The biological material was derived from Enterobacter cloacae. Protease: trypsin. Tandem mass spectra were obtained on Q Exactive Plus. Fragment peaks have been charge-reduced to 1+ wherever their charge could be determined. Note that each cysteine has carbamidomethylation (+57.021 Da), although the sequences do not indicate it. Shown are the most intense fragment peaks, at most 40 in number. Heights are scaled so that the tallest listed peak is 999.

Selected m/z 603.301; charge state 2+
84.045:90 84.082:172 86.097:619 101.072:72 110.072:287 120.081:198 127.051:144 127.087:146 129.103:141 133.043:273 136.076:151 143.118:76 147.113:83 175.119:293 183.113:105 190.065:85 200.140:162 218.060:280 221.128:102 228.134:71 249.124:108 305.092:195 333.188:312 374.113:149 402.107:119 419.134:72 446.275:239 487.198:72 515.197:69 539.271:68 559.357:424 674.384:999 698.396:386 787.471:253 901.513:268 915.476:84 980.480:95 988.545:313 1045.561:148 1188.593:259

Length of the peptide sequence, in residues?
It contains 11 residues.

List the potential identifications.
{"CGSNIDLISAR": 0.99}

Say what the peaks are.
86.097,Imm-L/I
133.043,a1
175.119,y1
190.065,a2
200.140,int. NI-CO
218.060,b2
228.134,int. NI
305.092,b3
333.188,y3
402.107,b4-NH3
419.134,b4
446.275,y4
515.197,b5-NH3
559.357,y5
674.384,y6
787.471,y7
901.513,y8
988.545,y9
1045.561,y10